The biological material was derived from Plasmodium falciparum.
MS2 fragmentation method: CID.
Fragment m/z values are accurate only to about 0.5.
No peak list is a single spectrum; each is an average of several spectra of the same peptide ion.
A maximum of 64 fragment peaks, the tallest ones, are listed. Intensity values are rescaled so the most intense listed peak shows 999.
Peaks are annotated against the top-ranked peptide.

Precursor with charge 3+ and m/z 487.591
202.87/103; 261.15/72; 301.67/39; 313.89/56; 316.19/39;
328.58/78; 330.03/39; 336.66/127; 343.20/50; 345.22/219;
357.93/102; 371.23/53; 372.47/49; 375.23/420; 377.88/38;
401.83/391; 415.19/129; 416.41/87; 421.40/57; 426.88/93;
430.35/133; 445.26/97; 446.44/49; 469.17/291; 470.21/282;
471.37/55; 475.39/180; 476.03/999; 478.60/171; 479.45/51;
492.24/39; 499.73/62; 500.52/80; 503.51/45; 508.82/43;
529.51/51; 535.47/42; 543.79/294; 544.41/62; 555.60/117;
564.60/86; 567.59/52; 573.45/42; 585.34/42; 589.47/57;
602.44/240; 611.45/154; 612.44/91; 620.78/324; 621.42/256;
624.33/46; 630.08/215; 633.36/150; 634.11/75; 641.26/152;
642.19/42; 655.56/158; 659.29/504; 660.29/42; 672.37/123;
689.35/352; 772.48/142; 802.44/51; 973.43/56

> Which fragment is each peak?
y2 +NK: 261.15
y3 +N: 375.23
y5 +NL: 602.44
y5 2+: 301.67
y6 +S: 689.35
y6 2+: 345.22
y7 +L: 802.44
y7 2+: 401.83
y9 2+ +TL: 508.82
y10 2+ +E: 573.45
y11 2+ +L: 630.08
b3 +SDL: 316.19
b4 +E: 445.26
b6 +TL: 659.29
b7 +L: 772.48
b8 2+ +S: 430.35
b9 +N: 973.43
b10 2+ +L: 543.79
y5-NH3: 585.34
y6-NH3: 672.37
b6 M+1: 660.29

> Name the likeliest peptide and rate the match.
SDLETLLSNLNNK, near certain, 99%